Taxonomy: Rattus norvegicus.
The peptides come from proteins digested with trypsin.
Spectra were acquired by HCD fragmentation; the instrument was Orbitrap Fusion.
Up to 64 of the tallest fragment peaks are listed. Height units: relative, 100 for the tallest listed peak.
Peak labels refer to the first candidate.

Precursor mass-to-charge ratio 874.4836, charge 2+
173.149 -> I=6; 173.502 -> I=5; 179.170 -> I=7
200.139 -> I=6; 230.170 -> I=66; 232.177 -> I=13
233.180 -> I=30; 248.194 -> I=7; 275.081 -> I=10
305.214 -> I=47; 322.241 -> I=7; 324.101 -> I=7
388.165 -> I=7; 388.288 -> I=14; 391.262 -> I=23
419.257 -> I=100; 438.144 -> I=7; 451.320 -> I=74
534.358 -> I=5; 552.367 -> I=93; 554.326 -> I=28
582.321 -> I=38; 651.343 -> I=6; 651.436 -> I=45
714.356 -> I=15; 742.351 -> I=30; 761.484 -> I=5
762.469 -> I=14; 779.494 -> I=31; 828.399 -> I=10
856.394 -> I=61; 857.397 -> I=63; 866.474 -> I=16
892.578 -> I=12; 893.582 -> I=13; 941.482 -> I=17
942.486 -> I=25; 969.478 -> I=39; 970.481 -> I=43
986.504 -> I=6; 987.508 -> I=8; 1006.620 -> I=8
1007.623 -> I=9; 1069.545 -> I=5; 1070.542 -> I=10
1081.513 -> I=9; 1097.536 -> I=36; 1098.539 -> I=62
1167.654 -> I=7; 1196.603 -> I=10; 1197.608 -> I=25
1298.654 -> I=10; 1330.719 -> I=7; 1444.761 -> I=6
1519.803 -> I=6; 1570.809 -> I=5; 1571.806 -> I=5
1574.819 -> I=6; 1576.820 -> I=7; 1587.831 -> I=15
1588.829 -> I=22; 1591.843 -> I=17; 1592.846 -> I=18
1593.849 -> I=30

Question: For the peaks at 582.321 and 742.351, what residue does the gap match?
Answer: The gap amounts to 160.030; the matching residue is cysteine (C) with carbamidomethylation at residue mass 160.031.

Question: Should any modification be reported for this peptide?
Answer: Yes, namely a TMTpro tag on the N-terminus, carbamidomethylation on C3 and a TMTpro tag on K9.

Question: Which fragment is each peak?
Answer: 451.320 is y1 +K[+304.2071], 552.367 is y2 +T, 651.436 is y3 +V, 779.494 is y4 +Q, 892.578 is y5 +I, 1006.620 is y6 +N, 419.257 is b1 +[+304.2071]-N, 582.321 is b2 +Y, 742.351 is b3 +C[+57.0215], 856.394 is b4 +N, 969.478 is b5 +I, 1097.536 is b6 +Q, 1196.603 is b7 +V, 534.358 is y2-H2O, 761.484 is y4-H2O, 762.469 is y4-NH3, 391.262 is a1, 554.326 is a2, 714.356 is a3, 828.399 is a4, 941.482 is a5, 1069.545 is a6, 275.081 is int. C[+57.0215]N, 324.101 is int. YC[+57.0215], 388.165 is int. C[+57.0215]NI, 438.144 is int. YC[+57.0215]N, 305.214 is tag ion, 857.397 is b4 iso1, 893.582 is y5 iso1, 970.481 is b5 iso1, 1007.623 is y6 iso1

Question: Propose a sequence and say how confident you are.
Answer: {"[+304.2071]-NYC[+57.0215]NIQVTK[+304.2071]": "very strong"}

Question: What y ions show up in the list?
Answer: y1, y2, y3, y4, y5 and y6.